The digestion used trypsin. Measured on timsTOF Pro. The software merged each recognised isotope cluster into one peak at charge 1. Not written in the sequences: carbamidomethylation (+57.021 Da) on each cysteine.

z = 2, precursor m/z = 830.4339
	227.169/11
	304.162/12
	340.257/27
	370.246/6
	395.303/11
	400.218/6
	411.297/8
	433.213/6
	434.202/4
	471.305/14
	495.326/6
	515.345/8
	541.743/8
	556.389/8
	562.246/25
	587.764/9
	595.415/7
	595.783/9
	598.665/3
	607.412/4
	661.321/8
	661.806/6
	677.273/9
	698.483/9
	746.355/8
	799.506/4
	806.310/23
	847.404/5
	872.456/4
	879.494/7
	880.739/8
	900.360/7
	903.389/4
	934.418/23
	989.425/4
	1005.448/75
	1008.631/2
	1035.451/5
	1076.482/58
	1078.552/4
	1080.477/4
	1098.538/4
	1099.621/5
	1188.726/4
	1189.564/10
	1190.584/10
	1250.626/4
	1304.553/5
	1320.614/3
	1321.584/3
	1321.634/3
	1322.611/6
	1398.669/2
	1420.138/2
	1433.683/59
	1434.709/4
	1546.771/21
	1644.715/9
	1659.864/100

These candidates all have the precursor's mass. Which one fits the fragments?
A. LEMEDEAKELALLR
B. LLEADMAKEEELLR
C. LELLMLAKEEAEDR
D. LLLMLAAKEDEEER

Chosen: D (LLLMLAAKEDEEER).

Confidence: 99%
What each peak is: {"304.162": "y(2)", "562.246": "y(4)", "677.273": "y(5)", "806.310": "y(6)", "934.418": "y(7)", "1005.448": "y(8)", "1076.482": "y(9)", "1189.564": "y(10)", "1320.614": "y(11)", "1433.683": "y(12)", "1546.771": "y(13)", "340.257": "b(3)", "471.305": "b(4)", "1659.864": "precursor", "400.218": "AAKE internal"}